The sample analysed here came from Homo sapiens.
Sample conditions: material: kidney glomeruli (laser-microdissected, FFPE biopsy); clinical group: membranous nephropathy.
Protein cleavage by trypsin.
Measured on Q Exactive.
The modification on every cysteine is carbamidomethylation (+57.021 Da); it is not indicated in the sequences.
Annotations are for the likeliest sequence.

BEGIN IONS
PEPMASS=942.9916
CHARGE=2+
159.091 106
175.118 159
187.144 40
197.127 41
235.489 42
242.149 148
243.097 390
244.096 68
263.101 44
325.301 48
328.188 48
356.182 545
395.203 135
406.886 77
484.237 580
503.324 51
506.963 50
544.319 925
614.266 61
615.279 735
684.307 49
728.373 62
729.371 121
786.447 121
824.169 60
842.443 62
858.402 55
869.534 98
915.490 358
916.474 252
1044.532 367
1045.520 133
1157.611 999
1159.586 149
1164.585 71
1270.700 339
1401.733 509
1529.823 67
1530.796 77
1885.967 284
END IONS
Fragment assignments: y1 at 175.118 | internal LQ at 242.149 | b2 at 243.097 | a3 at 328.188 | b3 at 356.182 | b4 at 484.237 | y5 at 544.319 | b5 at 615.279 | b6 at 728.373 | y7 at 786.447 | y8 at 915.490 | y9 at 1044.532 | y10 at 1157.611 | y11 at 1270.700 | y12 at 1401.733
Match: [Acetyl]-AELQMLLEEEIPSGKR (99%)
Precursor mass error: +1.3 ppm
Intensity explained: 74%
Cleavages seen: 10 of 15
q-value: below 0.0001
Species: Homo sapiens
Observed mass: 1883.969 Da